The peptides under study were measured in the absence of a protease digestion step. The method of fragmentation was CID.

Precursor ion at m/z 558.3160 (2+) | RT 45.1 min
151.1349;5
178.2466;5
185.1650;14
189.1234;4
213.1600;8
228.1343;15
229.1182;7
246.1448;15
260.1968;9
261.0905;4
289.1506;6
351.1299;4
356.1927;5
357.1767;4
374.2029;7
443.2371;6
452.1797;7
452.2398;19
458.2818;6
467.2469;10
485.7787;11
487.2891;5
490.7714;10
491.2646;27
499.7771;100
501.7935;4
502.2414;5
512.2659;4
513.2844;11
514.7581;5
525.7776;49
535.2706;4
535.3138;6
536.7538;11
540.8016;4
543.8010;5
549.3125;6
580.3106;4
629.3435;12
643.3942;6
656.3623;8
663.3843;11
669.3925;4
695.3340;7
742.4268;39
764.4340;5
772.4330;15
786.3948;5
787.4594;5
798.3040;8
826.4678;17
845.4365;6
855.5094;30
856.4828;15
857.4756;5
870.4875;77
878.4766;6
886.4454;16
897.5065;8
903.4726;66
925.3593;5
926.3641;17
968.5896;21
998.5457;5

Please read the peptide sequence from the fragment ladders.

The precursor at m/z 558.3160, charge 2+, has a neutral mass of 1114.617 Da.

The y-ion series, read from the C-terminus, with a start of 19.018 (water plus a proton):
y2 246.1448: +227.1270 = tentatively A + R, or L/I + N, or Q + V, order unknown
y3 374.2029: +128.0581 = Q
y4 487.2891: +113.0862 = L/I
y5 643.3942: +156.1051 = R
y6 772.4330: +129.0388 = E
y7 903.4726: +131.0396 = M
Subtract the last y ion from the whole peptide (MH+): 212.15 = tentatively L/I + V, order unknown

b ladder (N-terminus first), start = proton (1.007):
b2 213.1600: +212.1527 = tentatively L/I + V, order unknown
b(n) 629.3435: +416.1835 = unidentified residues
b(n) 742.4268: +113.0833 = L/I
b(n) 870.4875: +128.0607 = Q
b(n) 998.5457: +128.0582 = Q
Remainder from the last b ion to MH+ minus water: 99.07 = V

What the steps support is [gap 212.1527]MERLQQV; they leave the rest open. Any L could be I.

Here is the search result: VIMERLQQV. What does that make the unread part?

212.1527: VI, 212.152 by calculation
Peptide mass: 1114.617 Da (calculated).

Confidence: 99%
Fragment annotation: b8(2+) 499.7771 | b7 870.4875 | y7 903.4726 | b6 742.4268 | b8-NH3(2+) 491.2646 | y7(2+) 452.2398 | y7-NH3 886.4454 | y6 772.4330 | y2 246.1448 | y2-H2O 228.1343 | a2 185.1650 | b5 629.3435 | b8-H2O(2+) 490.7714 | b2 213.1600 | y3 374.2029 | y2-NH3 229.1182 | y5 643.3942 | y7-H2O(2+) 443.2371 | parent-H2O(2+) 549.3125 | y4 487.2891 | y3-H2O 356.1927 | b8 998.5457 | int(ME) 261.0905 | y3-NH3 357.1767
Probable co-eluting peptide: GLVDEKALAQA [z=2] - y3 289.1506 | b8 826.4678 | y8 845.4365 | b9 897.5065